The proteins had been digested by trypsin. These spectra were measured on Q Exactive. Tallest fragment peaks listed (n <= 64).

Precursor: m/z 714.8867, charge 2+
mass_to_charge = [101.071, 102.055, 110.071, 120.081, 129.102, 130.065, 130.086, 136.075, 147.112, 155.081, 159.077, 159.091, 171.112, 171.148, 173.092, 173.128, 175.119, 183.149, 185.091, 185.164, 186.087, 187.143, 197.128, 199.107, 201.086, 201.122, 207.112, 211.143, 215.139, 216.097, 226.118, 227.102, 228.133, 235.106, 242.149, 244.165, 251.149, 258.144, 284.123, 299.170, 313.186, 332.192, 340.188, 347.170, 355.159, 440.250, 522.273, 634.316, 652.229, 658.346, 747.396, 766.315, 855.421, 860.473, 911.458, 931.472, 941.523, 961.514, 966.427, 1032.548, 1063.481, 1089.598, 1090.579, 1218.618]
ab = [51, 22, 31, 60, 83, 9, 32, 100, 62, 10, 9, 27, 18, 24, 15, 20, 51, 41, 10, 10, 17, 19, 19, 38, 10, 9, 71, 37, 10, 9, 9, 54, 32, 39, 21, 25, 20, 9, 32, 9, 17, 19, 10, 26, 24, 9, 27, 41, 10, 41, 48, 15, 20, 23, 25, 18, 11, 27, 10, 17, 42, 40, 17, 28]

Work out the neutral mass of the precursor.
That works out to 1427.759 Da: (m/z − 1.00728) × 2.

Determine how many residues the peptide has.
Residue count: 14.

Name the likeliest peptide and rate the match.
  LPEGATLLSNTGQK | 0.99

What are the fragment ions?
129.102 (y1-18); 147.112 (y1); 101.071 (Imm-Q); 747.396 (y7); 183.149 (a2); 634.316 (y6); 658.346 (y13^2); 1089.598 (y11); 211.143 (b2); 284.123 (internal PEG); 130.086 (y1-17); 1218.618 (y12); 961.514 (y9); 355.159 (internal PEGA); 860.473 (y8); 102.055 (Imm-E); 332.192 (y3); 1032.548 (y10); 340.188 (b3); 258.144 (y2-17)